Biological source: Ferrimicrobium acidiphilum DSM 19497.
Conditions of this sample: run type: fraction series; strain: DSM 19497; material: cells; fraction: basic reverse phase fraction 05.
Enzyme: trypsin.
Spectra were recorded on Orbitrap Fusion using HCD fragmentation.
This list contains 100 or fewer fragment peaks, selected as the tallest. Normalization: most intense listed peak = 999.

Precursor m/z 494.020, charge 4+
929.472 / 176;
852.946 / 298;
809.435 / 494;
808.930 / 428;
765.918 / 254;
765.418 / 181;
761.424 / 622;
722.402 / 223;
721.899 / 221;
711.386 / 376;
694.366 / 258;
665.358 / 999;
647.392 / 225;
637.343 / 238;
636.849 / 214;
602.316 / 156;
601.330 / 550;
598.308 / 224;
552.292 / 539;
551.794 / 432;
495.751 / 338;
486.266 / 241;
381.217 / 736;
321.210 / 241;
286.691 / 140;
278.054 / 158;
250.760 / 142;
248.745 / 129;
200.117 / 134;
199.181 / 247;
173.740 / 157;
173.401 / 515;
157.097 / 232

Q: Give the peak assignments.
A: {"486.266": "y_5", "694.366": "y_7 +HA", "551.794": "y_11 2+", "601.330": "y_12 2+ +V", "636.849": "y_13 2+ +A", "665.358": "y_14 2+ +G", "721.899": "y_15 2+ +L", "765.418": "y_16 2+ +S", "808.930": "y_17 2+ +S", "157.097": "b_2 +GV", "552.292": "y_11 2+ isotope", "722.402": "y_15 2+ isotope", "765.918": "y_16 2+ isotope", "809.435": "y_17 2+ isotope"}

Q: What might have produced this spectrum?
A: GVLSSSLGAVLSAHHAPGNAK
Conf.: confident
Also possible: none in contention

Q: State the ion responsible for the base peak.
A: m/z 665.358 is y_14 2+: the last 14 residues (GAVLSAHHAPGNAK), charge 2+.

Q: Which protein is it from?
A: Transposase DDE domain-containing protein (FEAC_29680, A0A0D8FSU1), residues 349 to 369 (other genes whose proteins hold it: 1).

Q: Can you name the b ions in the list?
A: b2.